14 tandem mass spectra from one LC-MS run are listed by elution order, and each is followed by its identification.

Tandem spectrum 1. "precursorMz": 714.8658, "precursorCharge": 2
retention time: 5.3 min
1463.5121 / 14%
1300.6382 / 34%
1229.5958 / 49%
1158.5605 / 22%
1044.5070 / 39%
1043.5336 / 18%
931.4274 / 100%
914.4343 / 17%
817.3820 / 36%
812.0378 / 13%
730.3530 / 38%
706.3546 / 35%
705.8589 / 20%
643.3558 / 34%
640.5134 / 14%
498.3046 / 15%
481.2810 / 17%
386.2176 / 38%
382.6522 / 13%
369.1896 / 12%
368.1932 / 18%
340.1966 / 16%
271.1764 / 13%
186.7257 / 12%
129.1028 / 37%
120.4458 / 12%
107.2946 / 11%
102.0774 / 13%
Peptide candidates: {"KAANINSGSAEPNR": "99%"}
PTMs: none
Theoretical neutral mass: 1427.7117 Da
Organism: Acididesulfobacillus acetoxydans
Residues whose order the peaks leave open: G8-E11, P12-R14
Labelled peaks: 386.2176 is y3 +PNR; 730.3530 is y7; 817.3820 is y8 +S; 931.4274 is y9 +N; 1044.5070 is y10 +I; 1158.5605 is y11 +N; 1229.5958 is y12 +A; 1300.6382 is y13 +A; 271.1764 is b3 +KAA; 498.3046 is b5 +NI; 1043.5336 is b11; 369.1896 is y3-NH3; 368.1932 is b4-NH3; 481.2810 is b5-NH3; 705.8589 is prec-H2O++; 706.3546 is prec-NH3++

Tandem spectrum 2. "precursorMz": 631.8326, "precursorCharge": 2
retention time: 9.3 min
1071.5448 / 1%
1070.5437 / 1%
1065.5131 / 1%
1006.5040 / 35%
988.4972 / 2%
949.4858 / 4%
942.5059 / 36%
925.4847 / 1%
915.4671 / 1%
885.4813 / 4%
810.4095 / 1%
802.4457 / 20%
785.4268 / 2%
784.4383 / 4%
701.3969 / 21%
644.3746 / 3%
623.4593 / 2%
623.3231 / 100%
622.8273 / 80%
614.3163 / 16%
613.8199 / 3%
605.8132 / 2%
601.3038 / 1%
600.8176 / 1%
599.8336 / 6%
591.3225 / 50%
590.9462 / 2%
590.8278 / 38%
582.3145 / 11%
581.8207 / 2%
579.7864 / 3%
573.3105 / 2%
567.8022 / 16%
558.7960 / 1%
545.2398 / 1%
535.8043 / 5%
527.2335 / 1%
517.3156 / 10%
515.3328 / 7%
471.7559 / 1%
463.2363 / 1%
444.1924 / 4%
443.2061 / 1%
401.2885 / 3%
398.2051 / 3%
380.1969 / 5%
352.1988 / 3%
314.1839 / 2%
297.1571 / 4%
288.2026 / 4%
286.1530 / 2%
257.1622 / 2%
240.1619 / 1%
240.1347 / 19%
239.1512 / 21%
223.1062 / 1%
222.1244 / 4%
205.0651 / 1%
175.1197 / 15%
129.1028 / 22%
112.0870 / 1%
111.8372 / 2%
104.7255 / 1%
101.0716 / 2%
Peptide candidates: {"QKGM(ox)TGENLLR": "99%"}
PTMs: oxidation on M4
Theoretical neutral mass: 1261.6449 Da
Organism: Acididesulfobacillus acetoxydans
Residues whose order the peaks leave open: none
Labelled peaks: 175.1197 is y1 +R; 288.2026 is y2 +L; 401.2885 is y3 +L; 515.3328 is y4 +N; 644.3746 is y5 +E; 701.3969 is y6 +G; 802.4457 is y7 +T; 949.4858 is y8 +M(ox); 1006.5040 is y9 +G; 567.8022 is y10++ +K; 257.1622 is b2 +QK; 314.1839 is b3 +G; 784.4383 is y7-H2O; 885.4813 is y8-CH4SO; 942.5059 is y9-CH4SO; 988.4972 is y9-H2O; 535.8043 is y10-CH4SO++; 558.7960 is y10-H2O++; 239.1512 is b2-H2O; 240.1347 is b2-NH3; 297.1571 is b3-NH3; 443.2061 is b4-H2O; 444.1924 is b4-NH3; 545.2398 is b5-NH3; 1070.5437 is b10-H2O; 101.0716 is a1; 599.8336 is prec-CH4SO++; 622.8273 is prec-H2O++; 623.3231 is prec-NH3++; 205.0651 is internal-GM(ox); 112.0870 is immonium R-NH3; 1071.5448 is b10-H2O M+1

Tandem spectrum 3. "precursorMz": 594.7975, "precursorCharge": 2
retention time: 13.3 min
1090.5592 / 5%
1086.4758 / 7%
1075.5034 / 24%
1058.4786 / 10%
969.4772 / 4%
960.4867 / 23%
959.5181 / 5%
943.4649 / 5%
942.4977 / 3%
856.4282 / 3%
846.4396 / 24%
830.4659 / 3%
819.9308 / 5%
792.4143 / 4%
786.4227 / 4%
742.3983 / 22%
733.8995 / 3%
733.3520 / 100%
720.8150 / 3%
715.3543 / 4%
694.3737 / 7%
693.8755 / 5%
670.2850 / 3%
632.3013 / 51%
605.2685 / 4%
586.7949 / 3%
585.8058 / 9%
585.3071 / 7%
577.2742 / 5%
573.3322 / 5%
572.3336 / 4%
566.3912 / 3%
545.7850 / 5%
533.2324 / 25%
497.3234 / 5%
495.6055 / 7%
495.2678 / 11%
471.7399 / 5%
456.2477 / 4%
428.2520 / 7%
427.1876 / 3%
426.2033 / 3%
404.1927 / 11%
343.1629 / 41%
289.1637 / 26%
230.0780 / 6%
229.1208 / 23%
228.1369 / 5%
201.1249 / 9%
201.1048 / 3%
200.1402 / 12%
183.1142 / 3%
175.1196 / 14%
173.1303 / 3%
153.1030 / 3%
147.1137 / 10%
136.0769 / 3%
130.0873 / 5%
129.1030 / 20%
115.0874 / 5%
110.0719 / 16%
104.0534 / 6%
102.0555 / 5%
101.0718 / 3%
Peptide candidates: {"IDNLTVEDNR": "99%"}
PTMs: none
Theoretical neutral mass: 1187.5782 Da
Organism: Acididesulfobacillus acetoxydans
Residues whose order the peaks leave open: none
Labelled peaks: 175.1196 is y1 +R; 289.1637 is y2 +N; 404.1927 is y3 +D; 533.2324 is y4 +E; 632.3013 is y5 +V; 733.3520 is y6 +T; 846.4396 is y7 +L; 960.4867 is y8 +N; 1075.5034 is y9 +D; 229.1208 is b2 +ID; 343.1629 is b3 +N; 456.2477 is b4 +L; 715.3543 is y6-H2O; 943.4649 is y8-NH3; 471.7399 is y8-H2O++; 1058.4786 is y9-NH3; 201.1249 is a2; 428.2520 is a4; 585.8058 is prec-H2O++; 200.1402 is internal-NL-CO; 228.1369 is internal-NL; 230.0780 is internal-DN; 102.0555 is immonium E

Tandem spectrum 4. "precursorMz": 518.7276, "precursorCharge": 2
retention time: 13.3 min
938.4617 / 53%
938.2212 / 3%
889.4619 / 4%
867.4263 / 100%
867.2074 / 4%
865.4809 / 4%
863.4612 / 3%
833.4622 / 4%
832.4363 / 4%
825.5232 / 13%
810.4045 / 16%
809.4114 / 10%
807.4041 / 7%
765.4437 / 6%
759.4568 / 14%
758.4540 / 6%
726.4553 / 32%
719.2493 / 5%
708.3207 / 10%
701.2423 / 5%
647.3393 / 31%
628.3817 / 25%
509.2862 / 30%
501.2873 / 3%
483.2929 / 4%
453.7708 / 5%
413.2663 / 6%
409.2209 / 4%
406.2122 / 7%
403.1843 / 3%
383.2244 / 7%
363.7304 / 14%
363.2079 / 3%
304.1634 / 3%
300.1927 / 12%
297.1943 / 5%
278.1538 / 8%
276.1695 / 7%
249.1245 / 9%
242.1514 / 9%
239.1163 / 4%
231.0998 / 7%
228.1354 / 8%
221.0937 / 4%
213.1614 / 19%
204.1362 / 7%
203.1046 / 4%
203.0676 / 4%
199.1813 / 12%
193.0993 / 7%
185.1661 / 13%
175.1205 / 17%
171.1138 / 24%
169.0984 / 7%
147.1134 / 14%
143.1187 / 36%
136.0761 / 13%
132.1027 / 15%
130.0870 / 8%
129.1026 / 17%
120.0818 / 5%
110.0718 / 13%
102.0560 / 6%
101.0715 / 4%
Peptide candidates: {"SDSGESSSPAL": "90%"}
PTMs: none
Theoretical neutral mass: 1035.4356 Da
Organism: Acididesulfobacillus acetoxydans
Residues whose order the peaks leave open: S1-D2, S3-S8, P9-A10
Labelled peaks: 132.1027 is y1 +L; 300.1927 is y3 +PA; 203.0676 is b2 +SD; 719.2493 is b8-H2O; 102.0560 is immonium E
Probably co-isolated: VAGYETIER (2+, m/z 519.27): 171.1138 is b2; 175.1205 is y1; 228.1354 is b3; 304.1634 is y2; 647.3393 is y5; 810.4045 is y6; 867.4263 is y7; 938.4617 is y8

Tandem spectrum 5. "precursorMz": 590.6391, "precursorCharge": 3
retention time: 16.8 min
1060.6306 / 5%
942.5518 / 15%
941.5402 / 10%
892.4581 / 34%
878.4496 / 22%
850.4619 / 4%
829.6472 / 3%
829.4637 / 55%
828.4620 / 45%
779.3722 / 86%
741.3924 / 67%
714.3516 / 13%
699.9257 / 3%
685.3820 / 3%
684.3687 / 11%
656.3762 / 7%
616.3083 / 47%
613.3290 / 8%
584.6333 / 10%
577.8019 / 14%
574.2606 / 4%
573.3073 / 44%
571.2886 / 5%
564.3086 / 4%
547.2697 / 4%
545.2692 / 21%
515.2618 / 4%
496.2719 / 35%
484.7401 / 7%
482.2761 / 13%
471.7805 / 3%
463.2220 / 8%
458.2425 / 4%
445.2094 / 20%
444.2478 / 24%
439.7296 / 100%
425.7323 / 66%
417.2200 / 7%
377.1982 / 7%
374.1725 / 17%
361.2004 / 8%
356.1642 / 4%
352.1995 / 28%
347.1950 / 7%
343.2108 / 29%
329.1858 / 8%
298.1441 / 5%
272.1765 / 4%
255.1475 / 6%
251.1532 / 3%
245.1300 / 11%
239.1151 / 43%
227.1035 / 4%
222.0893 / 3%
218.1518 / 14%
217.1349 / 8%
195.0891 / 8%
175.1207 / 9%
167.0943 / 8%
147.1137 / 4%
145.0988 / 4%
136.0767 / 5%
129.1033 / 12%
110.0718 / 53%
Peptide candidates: {"LRDEGIGHLYASDAPR": "99%"}
PTMs: none
Theoretical neutral mass: 1768.8856 Da
Organism: Acididesulfobacillus acetoxydans
Residues whose order the peaks leave open: L1-G5
Labelled peaks: 175.1207 is y1 +R; 272.1765 is y2 +P; 343.2108 is y3 +A; 458.2425 is y4 +D; 545.2692 is y5 +S; 616.3083 is y6 +A; 779.3722 is y7 +Y; 892.4581 is y8 +L; 515.2618 is y9++ +H; 571.2886 is b5; 684.3687 is b6 +I; 741.3924 is b7 +G; 878.4496 is b8 +H; 439.7296 is b8++; 496.2719 is b9++ +L; 577.8019 is b10++ +Y; 613.3290 is b11++ +A; 714.3516 is b13++ +SD; 255.1475 is y2-NH3; 656.3762 is a6; 850.4619 is a8; 584.6333 is prec-H2O+++; 167.0943 is internal-GH-CO; 195.0891 is internal-GH; 251.1532 is internal-HL; 110.0718 is immonium H; 136.0767 is immonium Y

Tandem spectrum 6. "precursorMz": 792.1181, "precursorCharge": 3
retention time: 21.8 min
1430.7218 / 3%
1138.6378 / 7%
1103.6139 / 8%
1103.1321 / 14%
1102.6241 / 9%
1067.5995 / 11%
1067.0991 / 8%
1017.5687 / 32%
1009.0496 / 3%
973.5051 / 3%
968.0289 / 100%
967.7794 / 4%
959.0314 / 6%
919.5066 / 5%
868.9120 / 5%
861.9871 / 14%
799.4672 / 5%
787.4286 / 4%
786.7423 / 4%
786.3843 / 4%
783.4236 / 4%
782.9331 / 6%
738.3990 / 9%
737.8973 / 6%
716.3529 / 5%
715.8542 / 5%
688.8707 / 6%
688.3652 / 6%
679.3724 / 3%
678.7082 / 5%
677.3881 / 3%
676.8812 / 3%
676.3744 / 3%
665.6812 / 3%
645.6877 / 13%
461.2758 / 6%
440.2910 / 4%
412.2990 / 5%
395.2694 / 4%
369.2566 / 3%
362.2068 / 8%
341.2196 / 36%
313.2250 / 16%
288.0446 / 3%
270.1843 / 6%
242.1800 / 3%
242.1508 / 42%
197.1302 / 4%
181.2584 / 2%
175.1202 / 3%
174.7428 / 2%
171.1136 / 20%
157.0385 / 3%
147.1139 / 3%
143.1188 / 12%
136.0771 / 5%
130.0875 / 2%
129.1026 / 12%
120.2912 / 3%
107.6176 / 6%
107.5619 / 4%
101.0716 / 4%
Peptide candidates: {"VAAVVPDSAHRPIVYPAAVVAGSK": "90%"}
PTMs: none
Theoretical neutral mass: 2373.3169 Da
Organism: Acididesulfobacillus acetoxydans
Residues whose order the peaks leave open: V1-A2, S8-R11, P12-Y15, P16-V19, A21-S23
Labelled peaks: 147.1139 is y1 +K; 362.2068 is y4 +AGS; 461.2758 is y5 +V; 799.4672 is y9; 861.9871 is y17++; 919.5066 is y18++ +D; 968.0289 is y19++ +P; 1017.5687 is y20++ +V; 1067.0991 is y21++ +V; 1102.6241 is y22++ +A; 171.1136 is b2 +VA; 242.1508 is b3 +A; 341.2196 is b4 +V; 440.2910 is b5 +V; 1103.6139 is b11; 129.1026 is y1-H2O; 130.0875 is y1-NH3; 959.0314 is y19-H2O++; 1009.0496 is y20-NH3++; 143.1188 is a2; 313.2250 is a4; 197.1302 is internal-VP; 270.1843 is internal-AVV; 136.0771 is immonium Y; 1067.5995 is y21++ M+1; 1103.1321 is y22++ M+1

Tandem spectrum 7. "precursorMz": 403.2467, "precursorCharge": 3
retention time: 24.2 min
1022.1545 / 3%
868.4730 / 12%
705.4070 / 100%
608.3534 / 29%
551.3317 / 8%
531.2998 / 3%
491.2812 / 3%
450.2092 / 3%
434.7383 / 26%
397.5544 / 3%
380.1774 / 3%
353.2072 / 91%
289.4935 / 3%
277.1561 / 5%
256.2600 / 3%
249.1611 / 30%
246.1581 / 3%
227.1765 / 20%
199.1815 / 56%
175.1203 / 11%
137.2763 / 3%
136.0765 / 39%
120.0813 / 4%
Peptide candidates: {"LLIYPGFTKR": "99%"}
PTMs: none
Theoretical neutral mass: 1206.7125 Da
Organism: Acididesulfobacillus acetoxydans
Residues whose order the peaks leave open: F7-K9
Labelled peaks: 175.1203 is y1 +R; 551.3317 is y4 +FTK; 608.3534 is y5 +G; 705.4070 is y6 +P; 353.2072 is y6++; 868.4730 is y7 +Y; 434.7383 is y7++; 491.2812 is y8++ +I; 227.1765 is b2 +LL; 199.1815 is a2; 249.1611 is internal-IY-CO; 277.1561 is internal-IY; 120.0813 is immonium F; 136.0765 is immonium Y

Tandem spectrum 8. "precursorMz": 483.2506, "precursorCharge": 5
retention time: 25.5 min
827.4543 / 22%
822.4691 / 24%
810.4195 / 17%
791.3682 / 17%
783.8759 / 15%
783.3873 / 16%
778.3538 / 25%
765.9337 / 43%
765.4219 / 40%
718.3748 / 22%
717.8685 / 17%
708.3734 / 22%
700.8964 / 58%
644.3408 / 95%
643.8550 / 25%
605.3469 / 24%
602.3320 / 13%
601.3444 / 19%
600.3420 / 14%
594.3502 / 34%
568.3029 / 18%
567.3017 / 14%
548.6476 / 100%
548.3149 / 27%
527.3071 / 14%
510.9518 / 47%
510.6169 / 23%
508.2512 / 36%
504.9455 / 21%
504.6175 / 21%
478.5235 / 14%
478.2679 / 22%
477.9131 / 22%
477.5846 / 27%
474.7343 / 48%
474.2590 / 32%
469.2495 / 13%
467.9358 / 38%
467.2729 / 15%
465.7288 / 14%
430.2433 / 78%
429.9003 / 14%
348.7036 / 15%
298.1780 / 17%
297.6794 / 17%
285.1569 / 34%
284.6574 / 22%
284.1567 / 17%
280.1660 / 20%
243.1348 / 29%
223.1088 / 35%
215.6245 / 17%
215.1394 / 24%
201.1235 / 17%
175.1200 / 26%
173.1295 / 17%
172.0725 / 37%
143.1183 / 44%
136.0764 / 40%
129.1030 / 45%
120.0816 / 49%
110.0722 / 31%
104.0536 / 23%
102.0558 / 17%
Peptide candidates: {"LSPLSVSYMFPSHGSVEPGHRK": "90%"}
PTMs: none
Theoretical neutral mass: 2411.2056 Da
Organism: Acididesulfobacillus acetoxydans
Residues whose order the peaks leave open: L1-S2, L4-Y8, P11-S15, V16-E17, P18-K22
Labelled peaks: 594.3502 is y5; 297.6794 is y5++; 822.4691 is y7 +VE; 644.3408 is y12++; 429.9003 is y12+++; 717.8685 is y13++ +F; 783.3873 is y14++ +M; 201.1235 is b2 +LS; 298.1780 is b3 +P; 129.1030 is y1-H2O; 280.1660 is b3-H2O; 173.1295 is a2; 102.0558 is immonium E; 104.0536 is immonium M; 110.0722 is immonium H; 120.0816 is immonium F; 136.0764 is immonium Y; 718.3748 is y13++ M+1

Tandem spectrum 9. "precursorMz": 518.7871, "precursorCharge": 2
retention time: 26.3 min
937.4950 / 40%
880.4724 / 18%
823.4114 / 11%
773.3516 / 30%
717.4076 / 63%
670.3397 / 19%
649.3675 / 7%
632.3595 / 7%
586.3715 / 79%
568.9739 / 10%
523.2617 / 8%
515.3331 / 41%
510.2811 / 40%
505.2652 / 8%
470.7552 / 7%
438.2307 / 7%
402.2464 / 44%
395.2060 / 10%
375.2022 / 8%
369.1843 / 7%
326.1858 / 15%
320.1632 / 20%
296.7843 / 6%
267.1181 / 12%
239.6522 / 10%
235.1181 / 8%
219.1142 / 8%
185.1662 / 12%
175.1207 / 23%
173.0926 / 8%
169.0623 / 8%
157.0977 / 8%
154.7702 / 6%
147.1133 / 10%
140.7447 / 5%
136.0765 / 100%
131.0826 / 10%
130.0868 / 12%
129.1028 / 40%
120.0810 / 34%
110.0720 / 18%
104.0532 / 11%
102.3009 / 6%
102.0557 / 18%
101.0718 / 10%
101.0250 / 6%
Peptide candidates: {"VGYMALGLGR": "99%"}
PTMs: none
Theoretical neutral mass: 1035.5535 Da
Organism: Acididesulfobacillus acetoxydans
Residues whose order the peaks leave open: G7-G9
Labelled peaks: 175.1207 is y1 +R; 402.2464 is y4 +GLG; 515.3331 is y5 +L; 586.3715 is y6 +A; 717.4076 is y7 +M; 880.4724 is y8 +Y; 937.4950 is y9 +G; 157.0977 is b2 +VG; 320.1632 is b3 +Y; 129.1028 is a2; 104.0532 is immonium M; 136.0765 is immonium Y

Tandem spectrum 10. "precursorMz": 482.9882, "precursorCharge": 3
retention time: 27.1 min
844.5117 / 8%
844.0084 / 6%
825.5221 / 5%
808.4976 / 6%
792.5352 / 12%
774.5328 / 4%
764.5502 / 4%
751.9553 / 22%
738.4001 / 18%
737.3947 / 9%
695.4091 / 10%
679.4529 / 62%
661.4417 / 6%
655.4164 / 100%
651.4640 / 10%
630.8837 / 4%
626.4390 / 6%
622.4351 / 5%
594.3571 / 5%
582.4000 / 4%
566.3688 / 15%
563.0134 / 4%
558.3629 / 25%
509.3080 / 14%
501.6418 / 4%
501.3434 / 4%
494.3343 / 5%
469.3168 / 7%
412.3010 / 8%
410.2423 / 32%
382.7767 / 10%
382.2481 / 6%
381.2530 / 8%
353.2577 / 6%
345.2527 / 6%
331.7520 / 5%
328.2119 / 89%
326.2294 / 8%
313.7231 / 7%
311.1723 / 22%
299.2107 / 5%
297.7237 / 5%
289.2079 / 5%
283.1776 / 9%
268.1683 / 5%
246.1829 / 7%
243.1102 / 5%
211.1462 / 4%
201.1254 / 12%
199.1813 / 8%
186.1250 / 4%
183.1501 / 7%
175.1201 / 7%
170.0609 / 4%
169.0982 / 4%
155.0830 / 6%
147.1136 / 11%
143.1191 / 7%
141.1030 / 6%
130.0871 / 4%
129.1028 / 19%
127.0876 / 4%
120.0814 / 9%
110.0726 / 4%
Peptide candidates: {"IGKLPIGIPGGVVVK": "99%"}
PTMs: none
Theoretical neutral mass: 1445.9334 Da
Organism: Acididesulfobacillus acetoxydans
Residues whose order the peaks leave open: I1-K3, L4-I6, G11-V12
Labelled peaks: 147.1136 is y1 +K; 246.1829 is y2 +V; 345.2527 is y3 +V; 501.3434 is y5 +GV; 558.3629 is y6 +G; 655.4164 is y7 +P; 328.2119 is y7++; 825.5221 is y9 +GI; 299.2107 is b3 +IGK; 622.4351 is b6 +LPI; 679.4529 is b7 +G; 792.5352 is b8 +I; 129.1028 is y1-H2O; 130.0871 is y1-NH3; 808.4976 is y9-NH3; 566.3688 is y12-NH3++; 141.1030 is b3-H2O++; 661.4417 is b7-H2O; 774.5328 is b8-H2O; 143.1191 is a2; 127.0876 is internal-PG-CO; 155.0830 is internal-PG; 183.1501 is internal-LP-CO; 186.1250 is internal-GK; 211.1462 is internal-LP; 268.1683 is internal-PIG; 311.1723 is internal-PGGV; 381.2530 is internal-LPIG; 410.2423 is internal-PGGVV; 509.3080 is internal-PGGVVV

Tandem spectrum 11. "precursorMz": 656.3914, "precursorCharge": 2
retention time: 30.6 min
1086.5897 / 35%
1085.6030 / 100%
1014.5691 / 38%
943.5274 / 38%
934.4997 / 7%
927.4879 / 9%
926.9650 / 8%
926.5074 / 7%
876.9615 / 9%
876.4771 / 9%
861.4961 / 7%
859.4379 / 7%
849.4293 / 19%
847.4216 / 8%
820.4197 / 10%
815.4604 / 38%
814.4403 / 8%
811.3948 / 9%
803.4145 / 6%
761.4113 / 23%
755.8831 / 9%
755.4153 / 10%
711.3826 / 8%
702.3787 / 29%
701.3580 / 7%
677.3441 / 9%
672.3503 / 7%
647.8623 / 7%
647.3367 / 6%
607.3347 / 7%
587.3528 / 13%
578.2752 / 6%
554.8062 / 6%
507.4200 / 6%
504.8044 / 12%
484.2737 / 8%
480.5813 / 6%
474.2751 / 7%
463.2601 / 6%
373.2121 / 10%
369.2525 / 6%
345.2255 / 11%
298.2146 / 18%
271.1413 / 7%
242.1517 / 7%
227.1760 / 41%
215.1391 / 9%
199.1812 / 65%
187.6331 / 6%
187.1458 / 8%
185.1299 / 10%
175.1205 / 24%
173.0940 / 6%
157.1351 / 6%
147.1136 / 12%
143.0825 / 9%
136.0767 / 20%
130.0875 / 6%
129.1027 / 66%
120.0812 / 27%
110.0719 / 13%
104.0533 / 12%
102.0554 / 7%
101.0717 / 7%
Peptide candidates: {"LIAAQLDLEGIR": "99%"}
PTMs: none
Theoretical neutral mass: 1310.7558 Da
Organism: Acididesulfobacillus acetoxydans
Residues whose order the peaks leave open: G10-I11
Labelled peaks: 175.1205 is y1 +R; 345.2255 is y3 +GI; 474.2751 is y4 +E; 587.3528 is y5 +L; 702.3787 is y6 +D; 815.4604 is y7 +L; 943.5274 is y8 +Q; 1014.5691 is y9 +A; 1085.6030 is y10 +A; 227.1760 is b2 +LI; 298.2146 is b3 +A; 369.2525 is b4 +A; 926.5074 is y8-NH3; 463.2601 is y8-H2O++; 199.1812 is a2; 647.8623 is prec-NH3++; 143.0825 is internal-AA; 157.1351 is internal-IA-CO; 185.1299 is internal-IA; 242.1517 is internal-QL; 271.1413 is internal-AAQ; 101.0717 is immonium Q; 102.0554 is immonium E

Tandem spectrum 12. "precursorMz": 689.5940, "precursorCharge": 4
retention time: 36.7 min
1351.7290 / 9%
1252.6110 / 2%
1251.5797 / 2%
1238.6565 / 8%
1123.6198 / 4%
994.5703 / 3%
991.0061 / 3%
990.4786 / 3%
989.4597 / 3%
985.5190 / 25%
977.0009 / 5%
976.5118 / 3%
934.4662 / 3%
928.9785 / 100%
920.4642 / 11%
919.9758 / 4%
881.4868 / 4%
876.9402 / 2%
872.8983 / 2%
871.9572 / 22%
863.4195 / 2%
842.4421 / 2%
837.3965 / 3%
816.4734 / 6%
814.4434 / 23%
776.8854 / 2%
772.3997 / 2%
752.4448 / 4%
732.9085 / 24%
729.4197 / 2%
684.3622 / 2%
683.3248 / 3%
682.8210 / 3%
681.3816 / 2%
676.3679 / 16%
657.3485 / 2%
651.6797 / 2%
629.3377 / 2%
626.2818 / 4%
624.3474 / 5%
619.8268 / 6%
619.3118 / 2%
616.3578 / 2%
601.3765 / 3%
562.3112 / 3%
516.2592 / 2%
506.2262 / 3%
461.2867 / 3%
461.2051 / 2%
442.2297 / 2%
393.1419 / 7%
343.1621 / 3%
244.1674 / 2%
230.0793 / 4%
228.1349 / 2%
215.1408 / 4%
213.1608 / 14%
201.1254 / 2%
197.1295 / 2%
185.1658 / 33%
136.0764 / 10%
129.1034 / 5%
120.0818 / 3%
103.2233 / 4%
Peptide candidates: {"TKKDEEEFEDIYTDPVSLMQLPK": "90%"}
PTMs: none
Theoretical neutral mass: 2754.3310 Da
Organism: Acididesulfobacillus acetoxydans
Residues whose order the peaks leave open: T1-D10, Y12-V16, S17-L18, M19-L21, P22-K23
Labelled peaks: 244.1674 is y2 +PK; 616.3578 is y5 +MQL; 816.4734 is y7 +SL; 626.2818 is b10++; 682.8210 is b11++ +I; 129.1034 is y1-H2O; 994.5703 is y9-H2O; 228.1349 is b4-H2O++; 989.4597 is b8-H2O; 120.0818 is immonium F; 136.0764 is immonium Y; 683.3248 is b11++ M+1
Probably co-isolated: VLNDYLLDELEKYTKRG (3+, m/z 690.37): 213.1608 is b2; 461.2867 is y4; 752.4448 is y6; 881.4868 is y7; 1123.6198 is y9; 1238.6565 is y10; 1351.7290 is y11

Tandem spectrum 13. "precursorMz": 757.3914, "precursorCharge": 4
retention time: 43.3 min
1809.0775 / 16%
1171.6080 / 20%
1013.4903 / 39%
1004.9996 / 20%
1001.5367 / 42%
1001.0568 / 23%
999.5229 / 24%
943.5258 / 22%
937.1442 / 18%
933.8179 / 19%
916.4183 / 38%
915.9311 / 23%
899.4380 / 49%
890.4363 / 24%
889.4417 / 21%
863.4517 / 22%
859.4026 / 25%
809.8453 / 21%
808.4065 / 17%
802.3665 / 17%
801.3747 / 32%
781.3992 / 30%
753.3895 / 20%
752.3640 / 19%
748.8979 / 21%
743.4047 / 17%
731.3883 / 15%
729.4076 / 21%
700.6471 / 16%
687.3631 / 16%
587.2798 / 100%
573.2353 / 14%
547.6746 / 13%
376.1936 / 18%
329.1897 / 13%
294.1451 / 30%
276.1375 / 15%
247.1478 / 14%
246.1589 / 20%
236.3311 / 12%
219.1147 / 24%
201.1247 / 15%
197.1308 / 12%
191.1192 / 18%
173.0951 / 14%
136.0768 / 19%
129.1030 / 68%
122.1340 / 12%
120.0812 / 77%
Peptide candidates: {"FAGEPKDDEANIDKLLKLLDDVPDEAR": "90%"}
PTMs: none
Theoretical neutral mass: 3025.5244 Da
Organism: Acididesulfobacillus acetoxydans
Residues whose order the peaks leave open: F1-A2, E4-L18, D21-V22, P23-E25, A26-R27
Labelled peaks: 246.1589 is y2 +AR; 587.2798 is y5 +PDE; 294.1451 is y5++; 801.3747 is y7 +DV; 916.4183 is y8 +D; 219.1147 is b2 +FA; 276.1375 is b3 +G; 999.5229 is b18++; 191.1192 is a2; 120.0812 is immonium F

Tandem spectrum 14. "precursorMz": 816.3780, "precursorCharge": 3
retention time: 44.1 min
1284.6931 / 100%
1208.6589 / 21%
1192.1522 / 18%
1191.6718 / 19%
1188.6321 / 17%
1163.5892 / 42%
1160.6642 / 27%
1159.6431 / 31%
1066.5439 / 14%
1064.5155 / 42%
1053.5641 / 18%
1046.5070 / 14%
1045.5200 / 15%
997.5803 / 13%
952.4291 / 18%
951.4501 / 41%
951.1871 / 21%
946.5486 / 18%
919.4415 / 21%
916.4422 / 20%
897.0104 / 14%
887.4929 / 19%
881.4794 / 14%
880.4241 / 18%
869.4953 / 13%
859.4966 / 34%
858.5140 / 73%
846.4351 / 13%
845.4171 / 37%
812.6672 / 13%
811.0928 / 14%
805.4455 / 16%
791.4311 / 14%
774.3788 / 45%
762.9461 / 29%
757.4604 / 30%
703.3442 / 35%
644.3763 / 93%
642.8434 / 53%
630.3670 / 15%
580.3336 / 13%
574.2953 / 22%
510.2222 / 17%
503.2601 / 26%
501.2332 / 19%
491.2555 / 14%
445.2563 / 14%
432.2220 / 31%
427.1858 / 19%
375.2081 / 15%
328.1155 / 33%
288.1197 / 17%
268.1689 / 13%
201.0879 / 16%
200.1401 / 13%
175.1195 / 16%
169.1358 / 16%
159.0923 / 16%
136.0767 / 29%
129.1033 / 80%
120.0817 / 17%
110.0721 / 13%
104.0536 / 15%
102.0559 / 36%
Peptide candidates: {"SEAAAAGEWVTEAEEAAAEAAGAER": "90%"}
PTMs: none
Theoretical neutral mass: 2446.0884 Da
Organism: Acididesulfobacillus acetoxydans
Residues whose order the peaks leave open: S1-A3, G7-E15, G22-E24
Labelled peaks: 175.1195 is y1 +R; 432.2220 is y4 +GAE; 503.2601 is y5 +A; 574.2953 is y6 +A; 703.3442 is y7 +E; 774.3788 is y8 +A; 845.4171 is y9 +A; 916.4422 is y10 +A; 288.1197 is b3 +SEA; 501.2332 is b6 +AAA; 102.0559 is immonium E; 159.0923 is immonium W
Probably co-isolated: AKEYMEAGALVPDDVTIGIVAER (3+, m/z 816.43): 200.1401 is b2; 644.3763 is y6; 757.4604 is y7; 858.5140 is y8; 1064.5155 is b10; 1163.5892 is b11; 1284.6931 is y12

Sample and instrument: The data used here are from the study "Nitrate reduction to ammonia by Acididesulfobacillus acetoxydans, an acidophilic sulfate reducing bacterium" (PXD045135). Sampled organism(s): Acididesulfobacillus acetoxydans. Acididesulfobacillus acetoxydans, an acidophilic sulfate reducer, was grown with nitrate or sulfate as electron acceptor to find enzymes of dissimilatory nitrate reduction to ammonium. Comparative proteomics of four biological replicates per condition was performed. Conditions of this sample: strain: DSM 29876; material: cells; medium: anoxic basal medium with glycerol and yeast extract; time: mid-exponential phase; treatment: nitrate as electron acceptor (20 mM nitrate). The sample was digested using trypsin. Instrument: Orbitrap Exploris 480; fragmentation: HCD.